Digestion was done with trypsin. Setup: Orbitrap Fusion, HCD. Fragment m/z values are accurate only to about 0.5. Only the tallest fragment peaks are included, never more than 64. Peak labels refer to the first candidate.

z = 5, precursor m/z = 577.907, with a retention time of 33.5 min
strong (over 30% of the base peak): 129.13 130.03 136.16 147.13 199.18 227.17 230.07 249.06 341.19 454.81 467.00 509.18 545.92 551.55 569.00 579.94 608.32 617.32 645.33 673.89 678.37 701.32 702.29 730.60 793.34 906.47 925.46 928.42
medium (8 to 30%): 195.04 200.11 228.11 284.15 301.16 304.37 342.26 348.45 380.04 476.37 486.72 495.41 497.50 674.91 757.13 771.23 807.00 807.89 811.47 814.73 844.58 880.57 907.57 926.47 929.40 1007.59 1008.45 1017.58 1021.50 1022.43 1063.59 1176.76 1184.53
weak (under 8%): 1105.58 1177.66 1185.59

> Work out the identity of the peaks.
y1 +K (147.13); y2 +H (284.15); y11 (1176.76); y12++ +G (617.32); y13++ +L (673.89); y14++ +L (730.60); y21+++ (793.34); b2 +HG (195.04); b4 +GQ (380.04); b5 +E (509.18); b6 +V (608.32); b7 +Y (771.23); b8++ +H (454.81); b9 +I (1021.50); b10++ +H (579.94); b11++ +M (645.33); b22+++ (807.00); b23+++ +L (844.58); y1-H2O (129.13); y6-H2O (678.37); imm Y (136.16); b9 M+1 (1022.43); y11 M+1 (1177.66)

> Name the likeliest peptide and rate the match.
1) HGGQEVYHIHMHLLGGRPLGPMLAHK | almost certain, 99%

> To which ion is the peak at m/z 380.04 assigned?
Peak m/z 380.04 -> b4: the first 4 residues (HGGQ), charge 1+.

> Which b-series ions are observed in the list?
b2, b4, b5, b6, b7, b8, b9, b10, b11, b22 and b23.

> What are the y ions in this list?
y1, y2, y11, y12, y13, y14 and y21.

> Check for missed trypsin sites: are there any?
No, none.